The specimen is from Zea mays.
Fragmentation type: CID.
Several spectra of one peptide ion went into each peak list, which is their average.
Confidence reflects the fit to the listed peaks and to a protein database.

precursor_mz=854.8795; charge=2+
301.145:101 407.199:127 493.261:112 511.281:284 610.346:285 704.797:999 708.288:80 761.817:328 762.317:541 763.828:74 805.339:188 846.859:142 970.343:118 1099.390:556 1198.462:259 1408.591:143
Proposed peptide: VSNPIVEM[Oxidation]DGDEMTR
Assignment confidence: near certain
Competing matches: -
Calculated monoisotopic mass: 1707.7444 Da
Explained peaks: b3 301.145, y3 407.199, b5 511.281, b6 610.346, y12^2 704.797, y6 708.288, y13^2 761.817, y13^2 M+1 762.317, y14^2 805.339, y8 970.343, y9 1099.390, y10 1198.462, y12 1408.591